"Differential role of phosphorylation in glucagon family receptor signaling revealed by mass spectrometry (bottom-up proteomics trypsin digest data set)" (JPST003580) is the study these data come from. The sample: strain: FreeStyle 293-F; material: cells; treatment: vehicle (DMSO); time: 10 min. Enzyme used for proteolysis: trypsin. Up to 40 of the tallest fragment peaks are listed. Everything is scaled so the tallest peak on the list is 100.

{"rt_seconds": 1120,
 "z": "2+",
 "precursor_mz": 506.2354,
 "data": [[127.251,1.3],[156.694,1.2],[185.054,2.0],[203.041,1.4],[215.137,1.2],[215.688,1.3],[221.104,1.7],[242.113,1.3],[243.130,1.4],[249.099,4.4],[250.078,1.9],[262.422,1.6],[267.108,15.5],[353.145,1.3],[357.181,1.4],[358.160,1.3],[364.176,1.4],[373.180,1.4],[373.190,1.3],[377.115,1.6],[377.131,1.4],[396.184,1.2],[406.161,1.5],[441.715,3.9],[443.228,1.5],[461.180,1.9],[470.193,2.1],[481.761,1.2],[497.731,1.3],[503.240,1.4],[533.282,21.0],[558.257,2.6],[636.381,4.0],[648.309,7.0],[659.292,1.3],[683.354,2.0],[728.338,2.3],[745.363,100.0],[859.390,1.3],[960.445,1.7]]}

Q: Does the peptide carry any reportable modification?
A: No, none to report.

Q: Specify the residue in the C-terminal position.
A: R (arginine).

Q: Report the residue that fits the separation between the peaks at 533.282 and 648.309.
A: Difference 115.027, in line with aspartate (D) (residue mass 115.027).

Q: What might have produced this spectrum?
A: EHPDAWTR (almost certain)

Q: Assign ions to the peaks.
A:
b2-H2O: 249.099
b2: 267.108
y6-H2O(2+): 364.176
y7(2+): 441.715
b4-H2O: 461.180
y4: 533.282
y5: 648.309
y6-NH3: 728.338
y6: 745.363

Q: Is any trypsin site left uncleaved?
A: No missed sites.

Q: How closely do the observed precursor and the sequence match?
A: Calculated m/z 506.2358 implies an error of -0.7 ppm.